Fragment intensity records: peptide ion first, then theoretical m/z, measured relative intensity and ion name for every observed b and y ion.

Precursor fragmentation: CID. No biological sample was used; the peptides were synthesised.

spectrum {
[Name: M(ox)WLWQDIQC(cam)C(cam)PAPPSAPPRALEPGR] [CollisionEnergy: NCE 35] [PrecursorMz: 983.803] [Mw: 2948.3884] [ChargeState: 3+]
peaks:
329.193   12 (y3)
334.122   5 (b2)
447.206   18 (b3)
448.259   8 (y8++)
458.236   3 (y4)
496.785   38 (y9++)
532.304   5 (y10++)
571.320   4 (y5)
624.346   9 (y12++)
633.285   7 (b4)
642.357   5 (y6)
672.873   100 (y13++)
708.391   4 (y14++)
756.918   29 (y15++)
761.344   4 (b5)
798.458   4 (y7)
836.933   22 (y16++)
876.371   8 (b6)
895.511   4 (y8)
916.948   15 (y17++)
989.455   2 (b7)
992.564   2 (y9)
1037.520   21 (y19++)
1095.033   37 (y20++)
1117.514   7 (b8)
1150.633   15 (y11)
1154.527   4 (b19++)
1159.062   38 (y21++)
1190.045   3 (b20++)
1246.587   7 (b21++)
1247.686   6 (y12)
1252.102   85 (y22++)
1277.544   4 (b9)
1308.644   47 (y23++)
1311.109   8 (b22++)
1344.738   1 (y13)
1388.146   2 (b24++)
1401.684   1 (y24++)
1415.775   2 (y14)
1437.575   4 (b10)
1512.828   1 (y15)
1605.665   10 (b12)
1957.839   5 (b16)
}

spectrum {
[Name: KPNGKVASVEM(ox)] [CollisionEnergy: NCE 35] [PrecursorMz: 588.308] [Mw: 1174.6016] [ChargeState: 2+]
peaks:
166.053   5 (y1)
226.155   21 (b2)
295.096   38 (y2)
391.730   5 (b8++)
394.164   15 (y3)
397.219   8 (b4)
418.713   5 (y8++)
441.264   15 (b9++)
481.196   23 (y4)
505.785   100 (b10++)
524.261   79 (y10++)
525.314   18 (b5)
552.233   23 (y5)
624.383   18 (b6)
651.302   13 (y6)
695.420   44 (b7)
779.397   5 (y7)
782.452   28 (b8)
836.418   21 (y8)
881.520   100 (b9)
950.461   28 (y9)
1010.563   69 (b10)
1047.514   46 (y10)
}

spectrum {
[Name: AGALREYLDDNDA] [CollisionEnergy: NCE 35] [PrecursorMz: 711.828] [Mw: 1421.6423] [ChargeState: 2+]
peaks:
313.187   1 (b4)
319.125   5 (y3)
381.201   2 (b7++)
434.152   7 (y4)
437.743   1 (b8++)
469.288   9 (b5)
495.256   7 (b9++)
549.179   24 (y5)
552.770   6 (b10++)
555.739   1 (y9++)
598.331   13 (b6)
609.791   22 (b11++)
612.281   2 (y10++)
647.799   4 (y11++)
662.263   22 (y6)
667.305   100 (b12++)
676.310   8 (y12++)
761.394   38 (b7)
825.326   7 (y7)
874.478   81 (b8)
954.369   6 (y8)
989.505   36 (b9)
1104.532   17 (b10)
1110.470   4 (y9)
1218.575   5 (b11)
}

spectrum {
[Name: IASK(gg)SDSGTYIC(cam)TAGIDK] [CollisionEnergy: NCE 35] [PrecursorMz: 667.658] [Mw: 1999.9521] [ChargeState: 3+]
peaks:
262.140   10 (y2)
272.160   3 (b3)
358.682   1 (b6++)
375.224   6 (y3)
382.684   15 (y7++)
402.198   1 (b7++)
430.709   3 (b8++)
432.245   23 (y4)
439.226   20 (y8++)
481.233   5 (b9++)
503.282   18 (y5)
514.298   6 (b4)
520.758   20 (y9++)
562.765   27 (b10++)
571.282   6 (y10++)
601.330   16 (b5)
604.330   100 (y6)
619.307   35 (b11++)
643.308   8 (y12++)
699.322   6 (b12++)
700.822   4 (y13++)
716.357   8 (b6)
744.338   6 (y14++)
749.846   5 (b13++)
764.361   95 (y7)
785.364   12 (b14++)
803.389   4 (b7)
813.875   7 (b15++)
860.411   4 (b8)
865.407   6 (y15++)
870.417   21 (b16++)
877.445   42 (y8)
908.923   92 (y16++)
927.931   8 (b17++)
944.441   19 (y17++)
961.458   11 (b9)
1040.508   10 (y9)
1124.522   13 (b10)
1237.606   4 (b11)
}

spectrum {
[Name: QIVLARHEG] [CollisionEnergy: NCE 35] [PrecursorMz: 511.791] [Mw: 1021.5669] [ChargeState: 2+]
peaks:
205.082   3 (y2)
242.150   31 (b2)
285.143   2 (y5++)
341.218   31 (b3)
342.141   19 (y3)
391.219   63 (y7++)
409.753   25 (b7++)
447.761   29 (y8++)
454.302   19 (b4)
474.275   92 (b8++)
498.242   26 (y4)
525.340   2 (b5)
569.279   78 (y5)
681.441   24 (b6)
682.363   100 (y6)
781.432   40 (y7)
818.500   24 (b7)
894.516   1 (y8)
}

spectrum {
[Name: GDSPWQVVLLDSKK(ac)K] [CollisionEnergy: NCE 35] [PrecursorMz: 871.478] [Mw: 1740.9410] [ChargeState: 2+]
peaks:
317.218   6 (y2)
445.313   2 (y3)
532.345   20 (y4)
543.220   2 (b5)
600.372   2 (y10++)
647.372   22 (y5)
671.278   3 (b6)
693.411   5 (y11++)
741.938   25 (y12++)
760.456   20 (y6)
770.347   10 (b7)
785.454   100 (y13++)
798.425   3 (b14++)
842.967   4 (y14++)
873.540   1 (y7)
972.609   36 (y8)
982.499   9 (b9)
1071.677   19 (y9)
1095.583   9 (b10)
1199.736   9 (y10)
1210.610   5 (b11)
1385.815   2 (y11)
1425.737   2 (b13)
1595.843   3 (b14)
}

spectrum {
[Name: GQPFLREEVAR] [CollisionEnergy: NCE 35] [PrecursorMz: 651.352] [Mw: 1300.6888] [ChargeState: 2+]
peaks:
186.087   3 (b2)
246.156   6 (y2)
345.224   48 (y3)
380.209   3 (y6++)
430.208   3 (b4)
436.751   9 (y7++)
474.267   39 (y4)
510.285   3 (y8++)
528.777   20 (b9++)
543.293   5 (b5)
558.812   100 (y9++)
564.296   3 (b10++)
603.310   38 (y5)
622.841   17 (y10++)
699.394   21 (b6)
759.411   3 (y6)
828.436   33 (b7)
872.495   9 (y7)
957.479   74 (b8)
1056.547   44 (b9)
1116.616   9 (y9)
1127.584   67 (b10)
}

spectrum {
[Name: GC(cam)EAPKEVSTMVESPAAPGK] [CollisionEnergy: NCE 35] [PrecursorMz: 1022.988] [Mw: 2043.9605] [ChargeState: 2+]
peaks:
301.187   23 (y3)
347.102   3 (b3)
372.224   14 (y4)
418.139   8 (b4)
443.261   6 (y5)
493.752   6 (y10++)
515.192   5 (b5)
530.242   4 (b10++)
540.314   38 (y6)
544.276   10 (y11++)
587.792   6 (y12++)
595.763   5 (b11++)
627.346   53 (y7)
637.326   13 (y13++)
643.287   9 (b6)
645.297   10 (b12++)
709.818   9 (b13++)
753.334   12 (b14++)
756.389   28 (y8)
765.895   15 (y15++)
772.329   23 (b7)
801.861   3 (b15++)
814.422   60 (y16++)
837.379   15 (b16++)
849.940   27 (y17++)
855.457   49 (y9)
871.398   67 (b8)
872.898   100 (b17++)
914.461   14 (y18++)
921.424   3 (b18++)
949.935   13 (b19++)
958.430   65 (b9)
986.498   36 (y10)
994.477   10 (y19++)
1059.478   10 (b10)
1087.545   19 (y11)
1174.577   62 (y12)
1190.518   19 (b11)
1273.646   36 (y13)
1289.586   27 (b12)
1402.688   24 (y14)
1418.629   45 (b13)
1505.661   53 (b14)
1530.783   6 (y15)
1602.714   1 (b15)
1627.836   36 (y16)
1673.751   8 (b16)
1698.873   6 (y17)
1744.788   90 (b17)
1898.862   3 (b19)
}

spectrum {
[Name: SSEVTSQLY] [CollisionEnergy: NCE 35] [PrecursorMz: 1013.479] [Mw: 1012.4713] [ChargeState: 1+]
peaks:
403.182   3 (b4)
423.224   3 (y3)
504.230   6 (b5)
510.256   4 (y4)
591.262   4 (b6)
611.304   9 (y5)
710.372   5 (y6)
719.321   29 (b7)
832.405   100 (b8)
839.415   2 (y7)
}

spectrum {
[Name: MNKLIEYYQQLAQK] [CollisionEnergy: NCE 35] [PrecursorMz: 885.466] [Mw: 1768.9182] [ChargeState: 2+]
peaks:
275.171   3 (y2)
346.208   13 (y3)
374.186   21 (b3)
459.293   13 (y4)
487.270   34 (b4)
528.265   1 (b8++)
587.351   13 (y5)
600.354   36 (b5)
656.324   2 (b10++)
698.877   10 (y11++)
712.866   5 (b11++)
715.410   23 (y6)
729.396   30 (b6)
748.384   2 (b12++)
762.925   2 (y12++)
812.414   4 (b13++)
819.946   20 (y13++)
878.473   13 (y7)
892.460   7 (b7)
1041.536   64 (y8)
1055.523   20 (b8)
1170.579   100 (y9)
1183.582   12 (b9)
1283.663   63 (y10)
1311.640   11 (b10)
1396.747   65 (y11)
1424.724   21 (b11)
1495.761   14 (b12)
1623.820   6 (b13)
}